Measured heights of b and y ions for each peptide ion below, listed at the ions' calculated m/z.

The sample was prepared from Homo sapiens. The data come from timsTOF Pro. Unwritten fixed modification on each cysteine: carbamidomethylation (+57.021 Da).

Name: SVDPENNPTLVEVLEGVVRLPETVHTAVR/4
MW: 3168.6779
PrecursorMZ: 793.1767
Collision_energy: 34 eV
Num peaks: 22
274.187 100 y2
302.135 42 b3
446.272 26 y4
528.230 18 b5
583.331 22 y5
642.273 50 b6
682.399 22 y6
756.316 44 b7
767.447 52 y14^2
783.447 4 y7
831.968 33 y15^2
853.369 30 b8
888.510 43 y16^2
938.044 57 y17^2
954.416 40 b9
1002.565 24 y18^2
1052.100 34 y19^2
1067.500 28 b10
1122.627 5 y10
1159.166 32 y21^2
1166.569 24 b11
1295.611 43 b12

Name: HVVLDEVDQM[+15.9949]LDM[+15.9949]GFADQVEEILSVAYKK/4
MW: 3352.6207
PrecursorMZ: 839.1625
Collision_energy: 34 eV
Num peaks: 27
275.208 41 y2
336.203 36 b3
438.271 86 y3
449.287 92 b4
454.230 73 b8^2
509.308 97 y4
518.259 66 b9^2
564.314 6 b5
591.777 54 b10^2
608.377 22 y5
693.357 40 b6
695.409 100 y6
761.412 85 y13^2
792.425 24 b7
796.930 51 y14^2
808.493 29 y7
898.975 72 y16^2
907.452 44 b8
921.577 43 y8
972.493 48 y17^2
1030.006 98 y18^2
1035.510 32 b9
1050.619 43 y9
1086.548 53 y19^2
1179.662 60 y10
1182.546 41 b10
1278.730 34 y11

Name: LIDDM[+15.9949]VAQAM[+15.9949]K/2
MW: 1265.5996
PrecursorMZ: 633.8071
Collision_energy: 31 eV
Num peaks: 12
294.148 42 y2
342.202 71 b3
365.185 80 y3
493.244 58 y4
564.281 100 y5
604.265 44 b5
663.349 24 y6
810.385 26 y7
902.429 6 b8
925.412 76 y8
1040.439 12 y9
1153.523 35 y10

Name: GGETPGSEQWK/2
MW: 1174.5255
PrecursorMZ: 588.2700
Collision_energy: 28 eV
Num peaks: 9
244.093 38 b3
345.140 69 b4
442.193 47 b5
499.215 42 b6
590.293 32 y4
677.325 26 y5
734.347 54 y6
831.400 100 y7
932.447 35 y8

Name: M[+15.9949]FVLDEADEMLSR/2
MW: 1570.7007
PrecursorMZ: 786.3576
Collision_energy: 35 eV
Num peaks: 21
262.151 23 y2
295.111 67 b2
375.235 34 y3
394.180 36 b3
506.276 23 y4
507.264 92 b4
622.291 24 b5
635.318 69 y5
750.345 45 y6
751.333 34 b6
821.382 52 y7
822.370 62 b7
937.397 13 b8
950.425 100 y8
1065.452 90 y9
1066.440 75 b9
1178.536 91 y10
1197.480 11 b10
1277.604 34 y11
1310.564 31 b11
1424.673 15 y12

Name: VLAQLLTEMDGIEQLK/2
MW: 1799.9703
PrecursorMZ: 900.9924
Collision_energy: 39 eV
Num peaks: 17
260.197 100 y2
388.255 64 y3
412.255 47 b4
517.298 42 y4
525.340 69 b5
638.424 31 b6
687.404 34 y6
739.471 27 b7
802.430 76 y7
868.514 27 b8
933.471 51 y8
999.554 47 b9
1062.514 7 y9
1114.581 27 b10
1163.561 59 y10
1276.645 20 y11
1389.729 24 y12

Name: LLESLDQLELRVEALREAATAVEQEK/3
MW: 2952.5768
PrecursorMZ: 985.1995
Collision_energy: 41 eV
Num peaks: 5
404.214 88 y3
533.257 100 y4
671.361 86 b6
672.859 100 y12^2
1161.637 58 b21^2

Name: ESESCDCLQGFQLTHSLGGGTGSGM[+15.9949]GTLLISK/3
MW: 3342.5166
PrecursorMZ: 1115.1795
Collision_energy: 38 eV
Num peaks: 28
234.145 74 y2
347.229 50 y3
460.313 16 y4
573.397 42 y5
619.326 56 y13^2
647.837 100 y14^2
674.445 60 y6
676.348 46 y15^2
731.466 63 y7
844.935 84 y18^2
868.245 31 b7
878.502 65 y8
895.459 24 y19^2
896.867 60 b15^2
935.523 37 y9
952.001 47 y20^2
981.329 71 b8
1016.031 60 y21^2
1022.555 27 y10
1025.436 6 b18^2
1053.946 50 b19^2
1079.577 88 y11
1109.387 58 b9
1118.076 52 y23^2
1182.105 55 y24^2
1294.667 7 y14
1307.036 50 b25^2
1351.689 33 y15

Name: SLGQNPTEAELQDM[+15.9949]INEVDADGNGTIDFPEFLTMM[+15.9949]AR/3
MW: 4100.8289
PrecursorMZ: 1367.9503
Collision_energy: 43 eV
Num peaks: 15
386.203 36 b4
500.246 38 b5
524.232 86 y4
556.267 78 y9^2
625.280 32 y5
698.347 43 b7
827.389 30 b8
879.913 70 y15^2
885.432 49 y7
898.427 96 b9
1027.469 40 b10
1108.504 100 y20^2
1111.527 33 y9
1140.553 29 b11
1173.025 35 y21^2

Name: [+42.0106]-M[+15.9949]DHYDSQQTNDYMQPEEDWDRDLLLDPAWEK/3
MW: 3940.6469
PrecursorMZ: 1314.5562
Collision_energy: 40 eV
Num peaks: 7
462.235 74 y3
533.272 100 y4
605.202 50 b4
630.325 98 y5
807.261 20 b6
1064.005 62 y17^2
1275.086 97 y20^2